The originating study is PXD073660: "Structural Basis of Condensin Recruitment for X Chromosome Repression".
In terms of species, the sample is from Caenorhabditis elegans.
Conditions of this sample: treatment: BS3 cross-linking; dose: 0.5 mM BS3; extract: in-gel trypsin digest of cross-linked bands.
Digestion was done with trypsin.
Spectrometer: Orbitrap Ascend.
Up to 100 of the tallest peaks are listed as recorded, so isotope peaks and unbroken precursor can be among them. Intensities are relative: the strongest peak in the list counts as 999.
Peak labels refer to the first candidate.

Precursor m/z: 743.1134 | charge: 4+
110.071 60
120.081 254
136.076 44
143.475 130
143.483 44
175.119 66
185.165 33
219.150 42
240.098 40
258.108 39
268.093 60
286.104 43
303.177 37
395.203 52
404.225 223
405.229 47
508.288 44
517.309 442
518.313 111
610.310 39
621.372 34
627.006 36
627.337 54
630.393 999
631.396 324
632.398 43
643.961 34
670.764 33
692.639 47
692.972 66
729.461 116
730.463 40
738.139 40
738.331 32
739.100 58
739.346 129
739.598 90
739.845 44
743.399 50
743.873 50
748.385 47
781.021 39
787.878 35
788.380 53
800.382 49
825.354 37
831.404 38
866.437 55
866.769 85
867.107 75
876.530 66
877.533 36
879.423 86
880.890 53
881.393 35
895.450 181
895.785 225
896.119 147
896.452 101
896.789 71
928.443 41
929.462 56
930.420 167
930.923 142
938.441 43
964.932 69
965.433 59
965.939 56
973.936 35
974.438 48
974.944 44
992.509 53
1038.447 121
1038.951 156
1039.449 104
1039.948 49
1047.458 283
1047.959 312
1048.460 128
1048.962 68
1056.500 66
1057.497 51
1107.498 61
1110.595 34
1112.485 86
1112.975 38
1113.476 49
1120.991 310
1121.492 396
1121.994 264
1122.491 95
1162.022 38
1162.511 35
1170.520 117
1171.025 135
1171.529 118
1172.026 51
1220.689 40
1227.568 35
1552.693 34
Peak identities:
y_1 175.12
y_2 303.18
y_3 404.23
y_4 517.31
y_5 630.39
y_6 729.46
y_7 876.53
y_9 1110.60
y_23^3+ 866.44
y_24^3+ 895.45
b_2 286.10
b_12^2+ 670.76
b_16^2+ 880.89
b_17^2+ 930.42
b_18^2+ 973.94
b_19^2+ 1047.46
b_20^2+ 1120.99
b_21^2+ 1170.52
b_2-18 268.09
b_18-18^2+ 964.93
b_19-18^2+ 1038.45
b_20-17^2+ 1112.49
b_21-17^2+ 1162.02
a_2 258.11
internal HAVS 395.20
imm. H 110.07
imm. F 120.08
y_3 isotope 405.23
y_4 isotope 518.31
y_5 isotope 631.40
y_5 2nd isotope 632.40
y_6 isotope 730.46
y_23^3+ isotope 866.77
y_23^3+ 2nd isotope 867.11
y_7 isotope 877.53
b_16^2+ isotope 881.39
y_24^3+ isotope 895.79
y_24^3+ 2nd isotope 896.12
y_24^3+ 3rd isotope 896.45
b_17^2+ isotope 930.92
b_18-18^2+ isotope 965.43
b_18-18^2+ 2nd isotope 965.94
b_18^2+ isotope 974.44
b_18^2+ 2nd isotope 974.94
b_19-18^2+ isotope 1038.95
b_19-18^2+ 2nd isotope 1039.45
b_19-18^2+ 3rd isotope 1039.95
b_19^2+ isotope 1047.96
b_19^2+ 2nd isotope 1048.46
b_19^2+ 3rd isotope 1048.96
b_20^2+ isotope 1121.49
b_20^2+ 2nd isotope 1121.99
b_20^2+ 3rd isotope 1122.49
b_21^2+ isotope 1171.03
b_21^2+ 2nd isotope 1171.53
b_21^2+ 3rd isotope 1172.03
Top hit: [Acetyl]-NESGEDHSVDVELVHAVSM[Oxidation]FVILTQR
Assignment confidence: leaning, 80%
Competing matches: nothing close